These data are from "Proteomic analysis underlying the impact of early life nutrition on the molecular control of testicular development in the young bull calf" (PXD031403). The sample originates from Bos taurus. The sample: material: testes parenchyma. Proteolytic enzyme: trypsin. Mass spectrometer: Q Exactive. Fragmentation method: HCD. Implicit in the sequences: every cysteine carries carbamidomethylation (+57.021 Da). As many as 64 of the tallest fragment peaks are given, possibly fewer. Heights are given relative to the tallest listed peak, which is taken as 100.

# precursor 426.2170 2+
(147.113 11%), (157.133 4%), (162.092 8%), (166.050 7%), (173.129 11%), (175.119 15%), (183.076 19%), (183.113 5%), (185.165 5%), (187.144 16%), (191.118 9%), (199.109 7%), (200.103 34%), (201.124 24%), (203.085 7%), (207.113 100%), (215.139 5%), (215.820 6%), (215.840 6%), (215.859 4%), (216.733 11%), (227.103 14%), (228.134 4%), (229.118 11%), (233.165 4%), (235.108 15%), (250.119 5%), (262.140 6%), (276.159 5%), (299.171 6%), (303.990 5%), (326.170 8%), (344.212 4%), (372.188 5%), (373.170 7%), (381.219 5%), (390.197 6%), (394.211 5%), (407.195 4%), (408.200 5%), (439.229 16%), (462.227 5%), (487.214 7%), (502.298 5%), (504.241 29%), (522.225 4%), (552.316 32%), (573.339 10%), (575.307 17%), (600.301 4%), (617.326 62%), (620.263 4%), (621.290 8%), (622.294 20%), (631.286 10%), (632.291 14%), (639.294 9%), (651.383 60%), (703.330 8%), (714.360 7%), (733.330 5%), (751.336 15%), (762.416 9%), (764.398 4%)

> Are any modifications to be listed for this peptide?
Negative.

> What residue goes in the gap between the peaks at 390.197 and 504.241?
The difference is 114.044, which corresponds to asparagine (N), residue mass 114.043.

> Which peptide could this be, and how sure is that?
1) SFINQDK, 99%

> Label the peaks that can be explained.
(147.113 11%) [y1], (157.133 4%) [none], (162.092 8%) [none], (166.050 7%) [none], (173.129 11%) [none], (175.119 15%) [none], (183.076 19%) [none], (183.113 5%) [none], (185.165 5%) [none], (187.144 16%) [none], (191.118 9%) [none], (199.109 7%) [none], (200.103 34%) [none], (201.124 24%) [none], (203.085 7%) [none], (207.113 100%) [a2], (215.139 5%) [none], (215.820 6%) [none], (215.840 6%) [none], (215.859 4%) [none], (216.733 11%) [none], (227.103 14%) [none], (228.134 4%) [none], (229.118 11%) [none], (233.165 4%) [none], (235.108 15%) [b2], (250.119 5%) [none], (262.140 6%) [y2], (276.159 5%) [none], (299.171 6%) [none], (303.990 5%) [none], (326.170 8%) [none], (344.212 4%) [none], (372.188 5%) [y3-H2O], (373.170 7%) [y3-NH3], (381.219 5%) [none], (390.197 6%) [y3], (394.211 5%) [none], (407.195 4%) [none], (408.200 5%) [none], (439.229 16%) [none], (462.227 5%) [none], (487.214 7%) [y4-NH3], (502.298 5%) [none], (504.241 29%) [y4], (522.225 4%) [none], (552.316 32%) [none], (573.339 10%) [none], (575.307 17%) [none], (600.301 4%) [y5-NH3], (617.326 62%) [y5], (620.263 4%) [none], (621.290 8%) [none], (622.294 20%) [none], (631.286 10%) [none], (632.291 14%) [none], (639.294 9%) [none], (651.383 60%) [none], (703.330 8%) [none], (714.360 7%) [none], (733.330 5%) [none], (751.336 15%) [none], (762.416 9%) [none], (764.398 4%) [y6]
Apparently also in the isolation window: AQVIYTR, 2+, precursor 425.74. Ions: y1 175.12, b2 200.10, b3 299.17, y3 439.23, y4 552.32, y5 651.38